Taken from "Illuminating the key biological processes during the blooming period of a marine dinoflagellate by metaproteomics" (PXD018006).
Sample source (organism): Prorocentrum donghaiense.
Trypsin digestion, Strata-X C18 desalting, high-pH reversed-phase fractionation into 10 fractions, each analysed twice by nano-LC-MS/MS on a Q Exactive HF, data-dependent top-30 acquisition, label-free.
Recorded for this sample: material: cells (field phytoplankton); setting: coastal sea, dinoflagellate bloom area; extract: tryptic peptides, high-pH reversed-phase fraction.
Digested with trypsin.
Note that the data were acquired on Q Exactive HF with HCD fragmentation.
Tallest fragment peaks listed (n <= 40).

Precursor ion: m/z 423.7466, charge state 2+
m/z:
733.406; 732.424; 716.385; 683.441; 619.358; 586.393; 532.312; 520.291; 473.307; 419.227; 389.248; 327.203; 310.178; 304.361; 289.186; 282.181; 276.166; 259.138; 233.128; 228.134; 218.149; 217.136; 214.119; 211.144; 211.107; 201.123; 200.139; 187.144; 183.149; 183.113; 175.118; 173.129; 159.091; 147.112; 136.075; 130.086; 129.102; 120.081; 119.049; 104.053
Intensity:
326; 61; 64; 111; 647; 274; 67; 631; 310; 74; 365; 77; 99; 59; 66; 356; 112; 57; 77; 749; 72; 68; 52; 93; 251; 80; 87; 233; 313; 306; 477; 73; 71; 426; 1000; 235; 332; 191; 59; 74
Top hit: LNVMLTR
Certainty: probable
Runners-up: LNVMITR - unlikely
I/L variants: identical fragment masses.
Molecular formula: C36H67N11O10S
Monoisotopic mass: 845.4793 Da
Share of listed intensity explained: 45%
Cleavages seen: 6 of 6
Observed mass: 845.479 Da
Marked peaks under the best match: 228.13 [b2], 619.36 [y5], 520.29 [y4], 175.12 [y1], 389.25 [y3], 733.41 [y6], 211.11 [b2-NH3], 276.17 [y2], 310.18 [y5++], 200.14 [a2], 327.20 [b3], 104.05 [imm M], 716.39 [y6-NH3], 259.14 [y2-NH3], 214.12 [internal-NV]